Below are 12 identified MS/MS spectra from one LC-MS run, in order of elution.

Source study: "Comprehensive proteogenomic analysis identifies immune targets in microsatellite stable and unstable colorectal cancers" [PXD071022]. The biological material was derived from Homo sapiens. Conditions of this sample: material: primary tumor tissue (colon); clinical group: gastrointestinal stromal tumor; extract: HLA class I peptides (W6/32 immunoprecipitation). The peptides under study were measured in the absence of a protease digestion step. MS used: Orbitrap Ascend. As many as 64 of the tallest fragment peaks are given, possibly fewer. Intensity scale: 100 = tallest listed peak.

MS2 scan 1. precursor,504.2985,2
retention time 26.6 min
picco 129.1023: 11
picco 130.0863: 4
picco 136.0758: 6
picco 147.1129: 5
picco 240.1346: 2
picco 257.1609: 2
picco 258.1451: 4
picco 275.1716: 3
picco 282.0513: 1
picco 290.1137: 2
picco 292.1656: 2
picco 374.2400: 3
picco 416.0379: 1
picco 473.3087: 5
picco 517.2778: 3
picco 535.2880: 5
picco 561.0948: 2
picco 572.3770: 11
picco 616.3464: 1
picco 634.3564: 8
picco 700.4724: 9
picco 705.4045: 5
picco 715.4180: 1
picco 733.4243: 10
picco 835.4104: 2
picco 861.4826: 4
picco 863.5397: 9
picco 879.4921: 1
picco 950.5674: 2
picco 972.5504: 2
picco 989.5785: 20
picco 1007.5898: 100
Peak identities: 147.11 [y1], 275.17 [y2], 374.24 [y3], 473.31 [y4], 572.38 [y5], 700.47 [y6], 863.54 [y7], 950.57 [y8], 535.29 [b5], 634.36 [b6], 733.42 [b7], 861.48 [b8], 129.10 [y1-H2O], 130.09 [y1-NH3], 257.16 [y2-H2O], 258.15 [y2-NH3], 290.11 [b3-H2O], 517.28 [b5-H2O], 616.35 [b6-H2O], 715.42 [b7-H2O], 1007.59 [prec], 136.08 [imm(Y)]
Plausible peptides:
- GSYKVVVQK (0.99)
Molecular formula: C46H78N12O13
Cleavages seen: 8 of 8

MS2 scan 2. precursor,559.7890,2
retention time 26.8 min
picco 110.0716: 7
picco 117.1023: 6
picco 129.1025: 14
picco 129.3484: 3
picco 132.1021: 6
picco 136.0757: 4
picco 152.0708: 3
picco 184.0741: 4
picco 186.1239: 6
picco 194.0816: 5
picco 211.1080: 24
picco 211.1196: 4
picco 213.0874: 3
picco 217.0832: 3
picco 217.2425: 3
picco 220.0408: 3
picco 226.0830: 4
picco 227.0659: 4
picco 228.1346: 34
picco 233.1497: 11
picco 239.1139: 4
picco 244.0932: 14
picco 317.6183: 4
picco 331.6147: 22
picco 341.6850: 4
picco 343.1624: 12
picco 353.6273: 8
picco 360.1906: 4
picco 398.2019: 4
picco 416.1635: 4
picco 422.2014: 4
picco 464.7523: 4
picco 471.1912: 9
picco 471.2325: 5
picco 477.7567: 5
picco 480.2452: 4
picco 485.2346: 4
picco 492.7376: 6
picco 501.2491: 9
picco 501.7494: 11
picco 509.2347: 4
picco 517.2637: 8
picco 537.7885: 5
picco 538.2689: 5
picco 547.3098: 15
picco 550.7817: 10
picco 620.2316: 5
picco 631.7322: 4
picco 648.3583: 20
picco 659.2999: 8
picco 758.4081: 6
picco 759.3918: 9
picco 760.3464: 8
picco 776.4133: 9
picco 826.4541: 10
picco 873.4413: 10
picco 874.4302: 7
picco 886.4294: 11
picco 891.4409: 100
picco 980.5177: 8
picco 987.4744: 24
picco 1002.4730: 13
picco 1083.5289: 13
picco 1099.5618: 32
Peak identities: 132.10 [y1], 233.15 [y2], 547.31 [y5], 648.36 [y6], 776.41 [y7], 891.44 [y8], 228.13 [b2], 343.16 [b3], 886.43 [b8], 987.47 [b9], 758.41 [y7-H2O], 759.39 [y7-NH3], 873.44 [y8-H2O], 1002.47 [y9-NH3], 501.25 [y9-H2O++], 211.11 [b2-NH3], 485.23 [b9-H2O++], 550.78 [prec-H2O++], 186.12 [int(GK)], 244.09 [int(QD)]
Plausible peptides:
- VQDQTGKETL (0.99)
Molecular formula: C46H79N13O19
Cleavages seen: 6 of 9

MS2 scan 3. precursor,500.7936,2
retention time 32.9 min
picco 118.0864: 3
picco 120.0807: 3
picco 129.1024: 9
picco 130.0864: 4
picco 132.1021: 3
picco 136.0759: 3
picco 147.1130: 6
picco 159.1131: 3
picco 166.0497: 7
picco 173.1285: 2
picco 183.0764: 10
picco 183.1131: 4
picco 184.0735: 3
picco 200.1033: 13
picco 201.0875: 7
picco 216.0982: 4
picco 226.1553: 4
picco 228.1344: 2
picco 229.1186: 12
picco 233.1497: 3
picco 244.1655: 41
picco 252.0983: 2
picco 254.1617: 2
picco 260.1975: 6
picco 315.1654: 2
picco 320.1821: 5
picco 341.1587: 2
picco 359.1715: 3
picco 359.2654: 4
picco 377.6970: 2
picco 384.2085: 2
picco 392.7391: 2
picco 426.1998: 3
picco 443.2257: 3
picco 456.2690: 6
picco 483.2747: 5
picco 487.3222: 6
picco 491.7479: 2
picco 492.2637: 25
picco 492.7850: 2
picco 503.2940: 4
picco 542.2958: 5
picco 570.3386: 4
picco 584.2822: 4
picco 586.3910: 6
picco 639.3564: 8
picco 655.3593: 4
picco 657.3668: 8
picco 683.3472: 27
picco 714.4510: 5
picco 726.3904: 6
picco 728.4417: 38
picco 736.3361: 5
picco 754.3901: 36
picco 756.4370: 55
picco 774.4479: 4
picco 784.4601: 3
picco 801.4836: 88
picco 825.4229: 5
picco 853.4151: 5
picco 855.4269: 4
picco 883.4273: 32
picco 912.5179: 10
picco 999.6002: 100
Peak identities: 147.11 [y1], 260.20 [y2], 359.27 [y3], 487.32 [y4], 244.17 [y4++], 586.39 [y5], 714.45 [y6], 801.48 [y7], 200.10 [b2], 129.10 [y1-H2O], 130.09 [y1-NH3], 784.46 [y7-NH3], 912.52 [y8-NH3], 456.27 [y8-H2O++], 183.08 [b2-NH3], 315.17 [int(SQV)], 443.23 [int(QSQV)]
Plausible peptides:
- AQSQVQVLK (0.99)
Molecular formula: C43H77N13O14
Cleavages seen: 7 of 8

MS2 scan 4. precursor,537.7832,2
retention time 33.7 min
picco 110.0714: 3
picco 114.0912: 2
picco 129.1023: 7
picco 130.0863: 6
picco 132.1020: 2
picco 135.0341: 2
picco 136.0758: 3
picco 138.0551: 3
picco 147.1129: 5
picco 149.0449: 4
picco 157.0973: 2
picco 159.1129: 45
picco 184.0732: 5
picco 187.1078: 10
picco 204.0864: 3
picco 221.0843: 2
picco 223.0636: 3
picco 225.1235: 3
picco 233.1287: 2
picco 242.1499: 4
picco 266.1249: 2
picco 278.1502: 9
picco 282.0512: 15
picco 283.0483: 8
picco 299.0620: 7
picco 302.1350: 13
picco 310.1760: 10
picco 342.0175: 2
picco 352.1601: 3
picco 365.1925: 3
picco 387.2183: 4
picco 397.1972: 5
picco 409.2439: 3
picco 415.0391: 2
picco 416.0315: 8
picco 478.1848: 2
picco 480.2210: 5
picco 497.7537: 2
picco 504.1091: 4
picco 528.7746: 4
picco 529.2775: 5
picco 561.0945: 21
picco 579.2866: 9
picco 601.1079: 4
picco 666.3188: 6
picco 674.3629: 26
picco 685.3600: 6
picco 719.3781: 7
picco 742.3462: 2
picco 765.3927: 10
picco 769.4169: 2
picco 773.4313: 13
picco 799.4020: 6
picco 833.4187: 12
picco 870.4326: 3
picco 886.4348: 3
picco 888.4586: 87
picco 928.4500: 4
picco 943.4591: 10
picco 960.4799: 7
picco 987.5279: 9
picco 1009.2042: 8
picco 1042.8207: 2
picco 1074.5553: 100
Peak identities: 147.11 [y1], 310.18 [y2], 409.24 [y3], 674.36 [y5], 773.43 [y6], 387.22 [y6++], 888.46 [y7], 987.53 [y8], 187.11 [b2], 302.14 [b3], 666.32 [b6], 765.39 [b7], 928.45 [b8], 129.10 [y1-H2O], 130.09 [y1-NH3], 159.11 [a2], 528.77 [prec-H2O++], 1074.56 [prec], 266.12 [int(HQ)], 352.16 [int(DVH)], 365.19 [int(VHQ)], 480.22 [int(DVHQ)], 110.07 [imm(H)], 136.08 [imm(Y)], 529.28 [prec-H2O++ 13C]
Plausible peptides:
- SVDVHQVYK (0.99)
Molecular formula: C48H75N13O15
Cleavages seen: 7 of 8

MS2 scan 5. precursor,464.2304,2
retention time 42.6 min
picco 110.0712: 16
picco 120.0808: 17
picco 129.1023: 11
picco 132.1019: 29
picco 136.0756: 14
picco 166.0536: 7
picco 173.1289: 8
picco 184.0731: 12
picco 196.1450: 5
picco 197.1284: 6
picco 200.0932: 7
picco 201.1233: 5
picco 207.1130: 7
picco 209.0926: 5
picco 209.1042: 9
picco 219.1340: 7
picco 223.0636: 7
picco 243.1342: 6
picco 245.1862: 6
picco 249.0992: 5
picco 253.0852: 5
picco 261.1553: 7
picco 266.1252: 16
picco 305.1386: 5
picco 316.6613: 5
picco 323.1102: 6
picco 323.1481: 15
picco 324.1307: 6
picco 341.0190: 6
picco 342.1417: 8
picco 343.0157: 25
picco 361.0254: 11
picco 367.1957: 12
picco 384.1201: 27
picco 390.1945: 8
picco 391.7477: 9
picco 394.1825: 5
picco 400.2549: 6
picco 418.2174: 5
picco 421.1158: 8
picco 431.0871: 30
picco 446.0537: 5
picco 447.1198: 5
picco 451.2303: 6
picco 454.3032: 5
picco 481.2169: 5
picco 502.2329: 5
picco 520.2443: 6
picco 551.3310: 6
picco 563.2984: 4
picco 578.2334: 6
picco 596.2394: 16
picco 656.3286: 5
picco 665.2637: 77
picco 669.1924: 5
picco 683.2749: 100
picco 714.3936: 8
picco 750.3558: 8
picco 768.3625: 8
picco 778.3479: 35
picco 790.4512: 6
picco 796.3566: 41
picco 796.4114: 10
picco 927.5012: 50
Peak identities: 132.10 [y1], 245.19 [y2], 266.13 [b2], 394.18 [b4], 481.22 [b5], 596.24 [b6], 683.27 [b7], 342.14 [b7++], 796.36 [b8], 249.10 [b2-NH3], 578.23 [b6-H2O], 665.26 [b7-H2O], 778.35 [b8-H2O], 768.36 [a8], 173.13 [int(SL-CO)], 201.12 [int(SL)], 110.07 [imm(H)]
Plausible peptides:
- HQAGSDSLL (0.99)
Molecular formula: C38H62N12O15
Cleavages seen: 6 of 8

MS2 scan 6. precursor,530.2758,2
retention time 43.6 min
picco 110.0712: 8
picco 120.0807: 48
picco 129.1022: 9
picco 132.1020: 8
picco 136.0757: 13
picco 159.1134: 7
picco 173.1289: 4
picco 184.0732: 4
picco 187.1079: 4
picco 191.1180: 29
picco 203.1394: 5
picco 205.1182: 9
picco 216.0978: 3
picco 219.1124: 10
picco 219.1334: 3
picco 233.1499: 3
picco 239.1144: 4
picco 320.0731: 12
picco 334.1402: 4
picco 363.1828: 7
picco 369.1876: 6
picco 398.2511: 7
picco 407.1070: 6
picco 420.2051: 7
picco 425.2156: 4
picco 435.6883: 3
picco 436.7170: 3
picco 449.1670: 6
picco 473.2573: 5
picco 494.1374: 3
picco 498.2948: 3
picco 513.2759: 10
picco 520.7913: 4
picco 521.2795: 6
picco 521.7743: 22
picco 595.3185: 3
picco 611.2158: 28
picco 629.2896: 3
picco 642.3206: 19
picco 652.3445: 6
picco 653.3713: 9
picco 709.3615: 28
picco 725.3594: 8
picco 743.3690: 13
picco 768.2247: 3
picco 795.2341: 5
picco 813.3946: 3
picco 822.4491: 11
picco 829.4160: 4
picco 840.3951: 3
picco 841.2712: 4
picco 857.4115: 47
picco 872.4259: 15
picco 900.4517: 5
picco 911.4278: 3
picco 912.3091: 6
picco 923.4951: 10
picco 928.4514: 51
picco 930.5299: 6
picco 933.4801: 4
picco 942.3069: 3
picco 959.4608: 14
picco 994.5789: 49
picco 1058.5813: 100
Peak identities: 132.10 [y1], 203.14 [y2], 398.25 [b3], 513.28 [b4], 642.32 [b5], 743.37 [b6], 857.41 [b7], 928.45 [b8], 725.36 [b6-H2O], 363.18 [b6-H2O++], 420.21 [b7-H2O++], 911.43 [b8-NH3], 829.42 [a7], 900.45 [a8]
Plausible peptides:
- RQLDETNAL (0.99)
Molecular formula: C43H74N14O17
Cleavages seen: 6 of 8

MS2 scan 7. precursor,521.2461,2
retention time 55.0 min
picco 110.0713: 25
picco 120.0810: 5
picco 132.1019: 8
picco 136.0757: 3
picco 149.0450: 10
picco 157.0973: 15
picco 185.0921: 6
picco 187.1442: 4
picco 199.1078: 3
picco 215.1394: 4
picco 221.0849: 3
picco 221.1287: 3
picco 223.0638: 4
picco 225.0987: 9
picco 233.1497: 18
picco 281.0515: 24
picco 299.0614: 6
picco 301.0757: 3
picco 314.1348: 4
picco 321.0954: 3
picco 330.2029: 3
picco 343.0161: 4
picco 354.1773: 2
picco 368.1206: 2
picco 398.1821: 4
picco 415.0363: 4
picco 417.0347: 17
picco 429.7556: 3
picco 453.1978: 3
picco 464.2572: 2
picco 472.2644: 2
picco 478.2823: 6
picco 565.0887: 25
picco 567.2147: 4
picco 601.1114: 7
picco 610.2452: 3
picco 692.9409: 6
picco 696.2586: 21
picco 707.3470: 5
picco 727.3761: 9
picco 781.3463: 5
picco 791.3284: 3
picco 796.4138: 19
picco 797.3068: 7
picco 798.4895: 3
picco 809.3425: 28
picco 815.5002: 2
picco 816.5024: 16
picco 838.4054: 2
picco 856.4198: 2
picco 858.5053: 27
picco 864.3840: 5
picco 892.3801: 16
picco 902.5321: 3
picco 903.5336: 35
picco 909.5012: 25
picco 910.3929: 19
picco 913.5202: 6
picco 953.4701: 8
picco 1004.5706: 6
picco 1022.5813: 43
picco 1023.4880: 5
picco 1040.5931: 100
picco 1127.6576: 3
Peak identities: 132.10 [y1], 233.15 [y2], 567.21 [b5], 696.26 [b6], 809.34 [b7], 910.39 [b8], 215.14 [y2-H2O], 791.33 [b7-H2O], 892.38 [b8-H2O], 781.35 [a7], 368.12 [int(HDD)], 110.07 [imm(H)]
Plausible peptides:
- AQHDDELTI (0.99)
Molecular formula: C43H68N12O18
Cleavages seen: 4 of 8

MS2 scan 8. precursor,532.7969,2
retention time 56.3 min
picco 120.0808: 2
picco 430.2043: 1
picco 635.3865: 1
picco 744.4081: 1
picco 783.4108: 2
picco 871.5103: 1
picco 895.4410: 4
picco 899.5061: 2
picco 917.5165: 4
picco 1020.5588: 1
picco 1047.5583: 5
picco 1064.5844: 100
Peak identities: 635.39 [y5], 430.20 [b4], 899.51 [b8], 783.41 [b7-NH3], 871.51 [a8], 1064.58 [prec], 120.08 [imm(F)]
Plausible peptides:
- RGTDRTLVF (0.90)
Molecular formula: C46H77N15O14
Cleavages seen: 2 of 8

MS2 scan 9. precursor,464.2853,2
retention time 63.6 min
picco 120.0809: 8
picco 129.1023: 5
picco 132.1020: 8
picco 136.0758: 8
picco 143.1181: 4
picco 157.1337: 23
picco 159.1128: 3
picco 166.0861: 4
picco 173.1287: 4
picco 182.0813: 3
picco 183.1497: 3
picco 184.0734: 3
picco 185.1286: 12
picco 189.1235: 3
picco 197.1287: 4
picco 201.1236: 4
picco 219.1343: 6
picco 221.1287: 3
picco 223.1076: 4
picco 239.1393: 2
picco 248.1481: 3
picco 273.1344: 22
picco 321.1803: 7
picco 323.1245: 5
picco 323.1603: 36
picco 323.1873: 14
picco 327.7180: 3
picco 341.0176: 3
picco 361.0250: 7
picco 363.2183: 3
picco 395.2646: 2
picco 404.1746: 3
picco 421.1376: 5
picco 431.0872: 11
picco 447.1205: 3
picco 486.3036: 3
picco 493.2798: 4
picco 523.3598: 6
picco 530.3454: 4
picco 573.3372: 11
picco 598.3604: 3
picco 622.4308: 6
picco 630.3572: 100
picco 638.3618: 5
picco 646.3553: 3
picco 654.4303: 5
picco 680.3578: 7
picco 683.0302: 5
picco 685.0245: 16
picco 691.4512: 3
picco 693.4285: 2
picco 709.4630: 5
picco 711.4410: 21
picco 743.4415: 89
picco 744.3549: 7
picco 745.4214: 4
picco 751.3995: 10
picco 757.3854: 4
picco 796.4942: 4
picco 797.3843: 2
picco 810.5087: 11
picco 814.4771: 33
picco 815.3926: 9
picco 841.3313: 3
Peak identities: 132.10 [y1], 486.30 [y4], 573.34 [y5], 630.36 [y6], 743.44 [y7], 814.48 [y8], 185.13 [b2], 363.22 [y7-H2O++], 157.13 [a2]
Plausible peptides:
- LAIGSRPTL (0.99)
Molecular formula: C41H74N12O12
Cleavages seen: 6 of 8

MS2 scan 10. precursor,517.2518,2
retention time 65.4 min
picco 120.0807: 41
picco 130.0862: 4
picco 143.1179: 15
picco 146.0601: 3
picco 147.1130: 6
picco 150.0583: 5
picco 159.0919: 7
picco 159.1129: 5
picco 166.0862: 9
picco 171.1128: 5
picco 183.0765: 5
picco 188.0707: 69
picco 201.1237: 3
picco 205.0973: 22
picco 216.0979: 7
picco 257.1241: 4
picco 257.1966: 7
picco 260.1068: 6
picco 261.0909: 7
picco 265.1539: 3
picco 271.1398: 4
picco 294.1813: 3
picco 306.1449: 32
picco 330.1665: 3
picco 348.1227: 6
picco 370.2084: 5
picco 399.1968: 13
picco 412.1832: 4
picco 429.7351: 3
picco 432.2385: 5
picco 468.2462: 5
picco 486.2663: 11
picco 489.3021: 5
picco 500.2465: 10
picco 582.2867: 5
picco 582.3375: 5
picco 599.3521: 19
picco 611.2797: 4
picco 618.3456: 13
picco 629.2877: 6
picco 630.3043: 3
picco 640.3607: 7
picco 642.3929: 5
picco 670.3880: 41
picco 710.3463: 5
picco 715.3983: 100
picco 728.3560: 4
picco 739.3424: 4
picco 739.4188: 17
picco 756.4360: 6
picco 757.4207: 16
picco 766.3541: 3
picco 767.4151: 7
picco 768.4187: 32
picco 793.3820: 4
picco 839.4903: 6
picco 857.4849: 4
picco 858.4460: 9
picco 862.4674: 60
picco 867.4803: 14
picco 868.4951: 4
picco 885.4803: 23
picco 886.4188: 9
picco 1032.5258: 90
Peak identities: 205.10 [y1], 306.14 [y2], 271.14 [b3], 399.20 [b4], 500.25 [b5], 629.29 [b6], 728.36 [b7], 183.08 [b2-NH3], 611.28 [b6-H2O], 710.35 [b7-H2O], 159.09 [imm(W)]
Plausible peptides:
- AQAQTEVTW (0.90)
Molecular formula: C45H68N12O16
Cleavages seen: 6 of 8

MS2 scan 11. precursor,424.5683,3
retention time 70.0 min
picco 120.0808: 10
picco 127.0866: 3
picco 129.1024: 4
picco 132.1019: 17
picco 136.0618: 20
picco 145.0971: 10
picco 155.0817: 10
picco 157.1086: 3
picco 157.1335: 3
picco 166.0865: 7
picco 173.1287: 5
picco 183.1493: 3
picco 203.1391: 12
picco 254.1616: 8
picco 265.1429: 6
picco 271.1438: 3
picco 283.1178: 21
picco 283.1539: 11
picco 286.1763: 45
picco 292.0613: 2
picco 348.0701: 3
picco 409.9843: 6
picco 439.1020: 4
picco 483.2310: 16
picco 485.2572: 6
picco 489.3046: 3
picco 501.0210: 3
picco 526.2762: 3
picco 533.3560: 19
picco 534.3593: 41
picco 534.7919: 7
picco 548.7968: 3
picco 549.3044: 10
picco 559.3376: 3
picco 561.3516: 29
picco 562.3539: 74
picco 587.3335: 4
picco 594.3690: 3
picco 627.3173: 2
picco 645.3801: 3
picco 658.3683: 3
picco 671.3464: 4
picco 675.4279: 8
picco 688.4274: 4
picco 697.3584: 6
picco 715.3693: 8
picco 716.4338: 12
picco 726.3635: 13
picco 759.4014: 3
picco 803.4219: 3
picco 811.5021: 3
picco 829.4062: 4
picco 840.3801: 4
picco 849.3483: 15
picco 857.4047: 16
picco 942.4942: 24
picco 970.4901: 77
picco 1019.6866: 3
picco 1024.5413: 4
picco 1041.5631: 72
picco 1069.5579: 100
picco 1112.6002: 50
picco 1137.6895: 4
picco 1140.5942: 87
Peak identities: 132.10 [y1], 203.14 [y2], 254.16 [b2], 483.23 [b4], 726.36 [b6], 857.40 [b7], 970.49 [b8], 1069.56 [b9], 1140.59 [b10], 840.38 [b7-NH3], 526.28 [b9-H2O++], 829.41 [a7], 942.49 [a8], 1041.56 [a9], 1112.60 [a10]
Plausible peptides:
- RPNDSRMLVAL (0.99)
Molecular formula: C53H94N18O16S
Cleavages seen: 7 of 10

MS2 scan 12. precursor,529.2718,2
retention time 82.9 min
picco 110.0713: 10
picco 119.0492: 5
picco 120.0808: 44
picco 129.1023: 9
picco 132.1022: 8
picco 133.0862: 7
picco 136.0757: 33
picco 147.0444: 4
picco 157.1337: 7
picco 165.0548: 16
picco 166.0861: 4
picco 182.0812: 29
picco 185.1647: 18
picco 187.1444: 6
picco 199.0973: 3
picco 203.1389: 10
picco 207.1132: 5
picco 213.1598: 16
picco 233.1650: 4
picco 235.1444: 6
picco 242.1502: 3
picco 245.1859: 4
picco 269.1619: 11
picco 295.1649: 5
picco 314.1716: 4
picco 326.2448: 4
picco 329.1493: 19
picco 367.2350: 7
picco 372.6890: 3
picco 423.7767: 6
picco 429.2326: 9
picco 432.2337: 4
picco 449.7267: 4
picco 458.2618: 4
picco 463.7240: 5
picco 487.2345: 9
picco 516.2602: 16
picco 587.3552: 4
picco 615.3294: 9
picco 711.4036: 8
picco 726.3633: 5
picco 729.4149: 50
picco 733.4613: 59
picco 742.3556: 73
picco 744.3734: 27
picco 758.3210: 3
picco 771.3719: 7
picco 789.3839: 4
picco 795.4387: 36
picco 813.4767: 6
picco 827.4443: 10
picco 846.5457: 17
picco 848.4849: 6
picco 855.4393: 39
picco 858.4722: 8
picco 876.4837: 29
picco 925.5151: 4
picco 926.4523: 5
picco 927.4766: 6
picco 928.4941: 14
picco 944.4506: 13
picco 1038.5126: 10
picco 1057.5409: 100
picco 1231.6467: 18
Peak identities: 132.10 [y1], 269.16 [y2], 487.23 [y4], 615.33 [y5], 744.37 [y6], 372.69 [y6++], 429.23 [y7++], 928.49 [y8], 314.17 [b3], 789.38 [b7], 463.72 [b8++], 726.36 [y6-H2O], 771.37 [b7-H2O], 1057.54 [prec], 110.07 [imm(H)]
Plausible peptides:
- [Acetyl]-SALEKSMHL (0.90)
Molecular formula: C45H76N12O15S
Cleavages seen: 7 of 8